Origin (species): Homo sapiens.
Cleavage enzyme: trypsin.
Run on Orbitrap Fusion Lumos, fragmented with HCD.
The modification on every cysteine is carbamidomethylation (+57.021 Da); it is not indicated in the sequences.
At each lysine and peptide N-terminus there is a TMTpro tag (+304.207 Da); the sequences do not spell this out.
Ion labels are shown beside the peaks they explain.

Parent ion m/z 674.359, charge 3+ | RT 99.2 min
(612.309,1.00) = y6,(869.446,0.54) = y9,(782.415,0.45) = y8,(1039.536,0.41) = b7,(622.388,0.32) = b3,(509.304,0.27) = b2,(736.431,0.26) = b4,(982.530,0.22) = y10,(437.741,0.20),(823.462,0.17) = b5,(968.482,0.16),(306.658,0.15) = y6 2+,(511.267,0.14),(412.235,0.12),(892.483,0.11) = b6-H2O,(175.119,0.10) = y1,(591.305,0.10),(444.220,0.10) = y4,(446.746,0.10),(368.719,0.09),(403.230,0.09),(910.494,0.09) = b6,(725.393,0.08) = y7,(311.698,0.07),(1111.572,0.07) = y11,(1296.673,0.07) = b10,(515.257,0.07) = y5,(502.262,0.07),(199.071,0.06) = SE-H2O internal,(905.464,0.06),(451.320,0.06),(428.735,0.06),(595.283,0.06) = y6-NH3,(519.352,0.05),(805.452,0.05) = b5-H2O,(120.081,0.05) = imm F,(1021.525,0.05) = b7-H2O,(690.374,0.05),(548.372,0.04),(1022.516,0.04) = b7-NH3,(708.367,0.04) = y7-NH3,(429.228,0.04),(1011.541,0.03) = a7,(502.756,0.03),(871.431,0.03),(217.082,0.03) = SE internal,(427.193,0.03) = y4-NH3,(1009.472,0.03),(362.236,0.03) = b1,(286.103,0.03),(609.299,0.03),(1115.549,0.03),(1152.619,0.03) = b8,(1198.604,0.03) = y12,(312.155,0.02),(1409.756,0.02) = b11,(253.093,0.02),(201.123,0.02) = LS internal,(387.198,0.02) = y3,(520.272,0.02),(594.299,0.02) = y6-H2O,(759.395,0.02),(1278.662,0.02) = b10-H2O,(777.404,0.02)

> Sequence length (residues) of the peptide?
It has 17 residues.

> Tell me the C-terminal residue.
R (arginine).

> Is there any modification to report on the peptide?
None.

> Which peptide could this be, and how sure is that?
GFLNSSELSGLPAGPDR
P(correct): 99%

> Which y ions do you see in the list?
y1, y3, y4, y5, y6, y7, y8, y9, y10, y11 and y12.

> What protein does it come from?
Elongation factor Ts, mitochondrial (TSFM, P43897), residues 162 to 178.